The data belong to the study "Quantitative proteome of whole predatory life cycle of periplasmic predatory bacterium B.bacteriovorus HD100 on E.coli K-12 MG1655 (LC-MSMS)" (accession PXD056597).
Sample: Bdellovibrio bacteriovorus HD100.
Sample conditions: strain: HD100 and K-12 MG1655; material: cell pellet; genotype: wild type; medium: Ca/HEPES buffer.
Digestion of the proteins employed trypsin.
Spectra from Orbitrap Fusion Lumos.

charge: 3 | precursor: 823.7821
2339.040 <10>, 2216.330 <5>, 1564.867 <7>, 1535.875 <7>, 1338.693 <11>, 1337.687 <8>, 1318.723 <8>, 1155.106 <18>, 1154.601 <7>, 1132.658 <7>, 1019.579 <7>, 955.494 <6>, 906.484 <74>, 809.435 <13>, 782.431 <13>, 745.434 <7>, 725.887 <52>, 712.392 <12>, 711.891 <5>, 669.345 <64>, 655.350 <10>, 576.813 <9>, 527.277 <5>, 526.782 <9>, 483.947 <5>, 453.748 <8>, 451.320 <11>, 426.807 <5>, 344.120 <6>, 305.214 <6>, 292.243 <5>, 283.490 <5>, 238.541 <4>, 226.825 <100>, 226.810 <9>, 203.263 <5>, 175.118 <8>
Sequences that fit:
* (+304.21)-MREYAPVGELIPGMAYLVR - 90%
PTMs: a TMTpro tag on the N-terminus
Elemental formula: C106[13C]7H182N26[15N]2O29S2
Calculated mass: 2468.3244 Da
Error: +0.0 ppm
Matched intensity: 53%
Bond coverage: 8 of 18
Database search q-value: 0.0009
Organism: Bdellovibrio bacteriovorus
Order taken from the database: M1-A5, G8-E9, G13-V18
Fragment matches:
* 175.118 = y1
* 305.214 = whole tag
* 453.748 = y8++
* 526.782 = b6++
* 669.345 = b9++
* 725.887 = b10++
* 782.431 = b11++
* 809.435 = y7
* 906.484 = y8
* 955.494 = b5
* 1019.579 = y9
* 1132.658 = y10
* 1318.723 = y12
* 1337.687 = b9
* 1338.693 = b9 isotope